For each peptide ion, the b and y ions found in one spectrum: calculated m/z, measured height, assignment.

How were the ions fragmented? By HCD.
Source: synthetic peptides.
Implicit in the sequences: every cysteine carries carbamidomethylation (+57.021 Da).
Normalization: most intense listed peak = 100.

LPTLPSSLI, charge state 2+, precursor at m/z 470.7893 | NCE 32
132.102 = 68 <y1>; 245.186 = 100 <y2>; 312.192 = 33 <b3>; 425.276 = 21 <b4>; 696.393 = 37 <b7>

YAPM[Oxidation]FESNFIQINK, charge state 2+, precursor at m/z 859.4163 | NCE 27
147.113 = 1 <y1>; 235.108 = 2 <b2>; 261.156 = 7 <y2>; 332.160 = 1 <b3>; 374.240 = 4 <y3>; 479.196 = 1 <b4>
502.298 = 5 <y4>; 615.382 = 2 <y5>; 620.322 = 1 <y10^2+>; 626.264 = 1 <b5>; 693.840 = 1 <y11^2+>; 742.366 = 100 <y12^2+>
755.307 = 1 <b6>; 762.451 = 1 <y6>; 777.885 = 3 <y13^2+>; 842.339 = 1 <b7>; 876.494 = 1 <y7>; 956.382 = 1 <b8>
963.526 = 4 <y8>; 1092.568 = 3 <y9>; 1103.450 = 1 <b9>; 1216.534 = 1 <b10>; 1239.637 = 6 <y10>; 1344.593 = 1 <b11>
1386.672 = 1 <y11>; 1457.677 = 1 <b12>; 1483.725 = 2 <y12>

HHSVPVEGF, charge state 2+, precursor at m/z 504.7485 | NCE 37
166.086 = 100 <y1>; 223.108 = 50 <y2>; 231.116 = 4 <b4^2+>; 275.125 = 64 <b2>; 279.643 = 11 <b5^2+>; 329.177 = 2 <b6^2+>
362.157 = 15 <b3>; 393.698 = 2 <b7^2+>; 461.226 = 67 <b4>; 548.271 = 7 <y5>; 558.278 = 4 <b5>; 657.347 = 19 <b6>
786.389 = 6 <b7>; 843.411 = 2 <b8>

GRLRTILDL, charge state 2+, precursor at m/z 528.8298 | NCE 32
132.102 = 20 <y1>; 214.130 = 3 <b2>; 242.161 = 2 <b4^2+>; 247.129 = 12 <y2>; 292.685 = 4 <b5^2+>; 327.214 = 2 <b3>
349.227 = 4 <b6^2+>; 405.769 = 11 <b7^2+>; 463.283 = 100 <b8^2+>; 730.446 = 3 <y6>; 843.530 = 8 <y7>

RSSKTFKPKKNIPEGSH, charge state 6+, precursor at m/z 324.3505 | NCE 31
150.569 = 1 <y3^2+>; 156.077 = 100 <y1>; 230.137 = 4 <b4^2+>; 243.109 = 25 <y2>; 244.140 = 12 <b2>; 263.616 = 1 <y5^2+>
279.164 = 1 <b7^3+>; 280.661 = 12 <b5^2+>; 300.130 = 35 <y3>; 331.172 = 27 <b3>; 354.195 = 4 <b6^2+>; 396.912 = 6 <b10^3+>
412.235 = 1 <y11^3+>; 418.243 = 13 <b7^2+>; 429.173 = 2 <y4>; 434.926 = 13 <b11^3+>; 459.267 = 38 <b4>; 466.769 = 1 <b8^2+>
472.621 = 2 <b12^3+>; 530.817 = 3 <b9^2+>; 560.315 = 4 <b5>; 594.864 = 2 <b10^2+>; 651.886 = 2 <b11^2+>; 707.383 = 6 <b6>
835.478 = 5 <b7>

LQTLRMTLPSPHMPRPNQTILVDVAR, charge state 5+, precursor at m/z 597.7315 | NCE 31
175.119 = 32 <y1>; 242.150 = 46 <b2>; 246.156 = 8 <y2>; 280.164 = 6 <y5^2+>; 306.695 = 4 <b5^2+>; 343.198 = 4 <b3>
345.224 = 57 <y3>; 460.251 = 82 <y4>; 559.320 = 78 <y5>; 582.986 = 9 <y15^3+>; 613.349 = 8 <y11^2+>; 615.337 = 62 <y16^3+>
672.404 = 82 <y6>; 676.698 = 28 <y18^3+>; 714.393 = 79 <y19^3+>; 734.054 = 40 <b19^3+>; 739.926 = 100 <y13^2+>; 771.749 = 17 <b20^3+>
785.488 = 15 <y7>; 805.446 = 48 <y14^2+>; 809.443 = 8 <b21^3+>; 844.471 = 18 <b7>; 873.975 = 28 <y15^2+>; 922.502 = 26 <y16^2+>
957.555 = 9 <b8>; 966.018 = 7 <y17^2+>; 1014.544 = 12 <y18^2+>

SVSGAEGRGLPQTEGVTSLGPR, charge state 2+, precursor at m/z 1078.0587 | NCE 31
175.119 = 8 <y1>; 329.193 = 7 <y3>; 630.357 = 6 <y6>; 713.850 = 10 <b15^2+>; 744.363 = 19 <b8>; 786.447 = 32 <y8>
812.942 = 100 <y16^2+>; 813.908 = 21 <b17^2+>; 914.469 = 16 <b10>; 1034.543 = 8 <y21^2+>; 1241.648 = 52 <y12>; 1354.733 = 5 <y13>
1369.671 = 25 <b14>; 1411.754 = 26 <y14>; 1525.760 = 8 <b16>; 1626.808 = 6 <b17>; 1883.946 = 10 <b20>